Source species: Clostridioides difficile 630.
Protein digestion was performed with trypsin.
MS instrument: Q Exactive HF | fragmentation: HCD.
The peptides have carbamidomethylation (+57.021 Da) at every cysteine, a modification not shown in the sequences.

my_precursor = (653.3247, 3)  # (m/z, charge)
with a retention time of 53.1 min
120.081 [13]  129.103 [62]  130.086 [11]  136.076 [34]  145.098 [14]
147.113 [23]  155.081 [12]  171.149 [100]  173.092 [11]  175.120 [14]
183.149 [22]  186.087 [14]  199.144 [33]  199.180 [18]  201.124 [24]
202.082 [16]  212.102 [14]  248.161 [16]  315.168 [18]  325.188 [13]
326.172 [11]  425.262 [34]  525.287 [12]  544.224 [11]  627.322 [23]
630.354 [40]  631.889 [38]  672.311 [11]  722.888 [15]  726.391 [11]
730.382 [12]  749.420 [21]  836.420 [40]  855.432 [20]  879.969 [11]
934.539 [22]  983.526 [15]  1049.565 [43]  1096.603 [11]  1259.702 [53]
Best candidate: ATNPDSEFLKEVSN[Deamidated]HIR
Estimated probability: 98%
Formula: C84H132N24O30; Mass error: -0.9 ppm; Cleavages seen: 10 of 16; Organism: Clostridioides difficile; Measured neutral mass: 1956.952 Da
Labelled peaks: y14^2 = 836.420 | y3 = 425.262 | y5 = 627.322 | y7 = 855.432 | y8 = 983.526 | y1 = 175.120 | a2 = 145.098 | F immonium = 120.081 | b2-H2O = 155.081 | y12^2 = 730.382 | b2 = 173.092 | y6 = 726.391 | y9 = 1096.603